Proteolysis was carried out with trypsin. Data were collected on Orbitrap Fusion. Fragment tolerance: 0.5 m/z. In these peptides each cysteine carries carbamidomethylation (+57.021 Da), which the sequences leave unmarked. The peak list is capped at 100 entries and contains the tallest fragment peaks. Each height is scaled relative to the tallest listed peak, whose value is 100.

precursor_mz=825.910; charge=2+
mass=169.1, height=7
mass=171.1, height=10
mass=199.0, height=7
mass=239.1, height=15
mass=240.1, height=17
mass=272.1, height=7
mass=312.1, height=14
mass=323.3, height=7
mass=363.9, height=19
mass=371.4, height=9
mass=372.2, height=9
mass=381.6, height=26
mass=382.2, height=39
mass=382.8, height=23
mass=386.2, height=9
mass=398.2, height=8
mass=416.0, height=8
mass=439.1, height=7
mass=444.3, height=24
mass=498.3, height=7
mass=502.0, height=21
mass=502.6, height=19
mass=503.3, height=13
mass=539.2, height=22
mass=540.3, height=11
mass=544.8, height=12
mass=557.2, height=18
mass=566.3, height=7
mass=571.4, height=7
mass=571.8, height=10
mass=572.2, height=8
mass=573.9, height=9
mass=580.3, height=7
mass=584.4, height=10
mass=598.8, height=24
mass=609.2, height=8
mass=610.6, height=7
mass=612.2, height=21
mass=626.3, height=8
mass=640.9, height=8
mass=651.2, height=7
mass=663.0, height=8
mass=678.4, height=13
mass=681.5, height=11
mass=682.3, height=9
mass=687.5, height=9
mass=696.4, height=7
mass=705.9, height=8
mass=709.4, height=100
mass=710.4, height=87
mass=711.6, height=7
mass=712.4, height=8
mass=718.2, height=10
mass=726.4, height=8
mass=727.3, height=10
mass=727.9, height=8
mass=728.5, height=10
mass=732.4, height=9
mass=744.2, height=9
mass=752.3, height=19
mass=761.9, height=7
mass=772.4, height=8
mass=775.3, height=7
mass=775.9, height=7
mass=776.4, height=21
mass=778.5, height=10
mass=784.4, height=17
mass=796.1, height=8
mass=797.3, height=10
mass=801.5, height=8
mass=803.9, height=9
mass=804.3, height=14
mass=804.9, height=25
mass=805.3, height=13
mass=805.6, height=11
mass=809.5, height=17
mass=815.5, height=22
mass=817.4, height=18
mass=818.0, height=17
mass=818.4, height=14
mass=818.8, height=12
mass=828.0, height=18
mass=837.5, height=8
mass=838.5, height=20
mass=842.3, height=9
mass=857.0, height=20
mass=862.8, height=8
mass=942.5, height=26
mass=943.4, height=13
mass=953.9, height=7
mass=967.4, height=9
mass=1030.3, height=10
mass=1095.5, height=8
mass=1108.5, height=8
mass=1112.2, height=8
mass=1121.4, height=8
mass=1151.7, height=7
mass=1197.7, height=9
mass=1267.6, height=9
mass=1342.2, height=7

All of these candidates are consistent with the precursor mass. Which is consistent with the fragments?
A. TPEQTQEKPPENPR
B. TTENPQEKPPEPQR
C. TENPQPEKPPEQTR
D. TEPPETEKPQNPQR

A
Matched ions (b and y): 11 for A, 3 for B, 4 for C and 5 for D.

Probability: 0.99
Annotated peaks: y2 272.1, y3 386.2, y5 612.2, y6 709.4, y7 837.5, y13++ 775.3, b2 199.0, b5 557.2, b8 942.5, y4-NH3 498.3, b4-NH3 439.1, b5-H2O 539.2, b7-NH3 797.3, a2 171.1, a10 1108.5, b8 M+1 943.4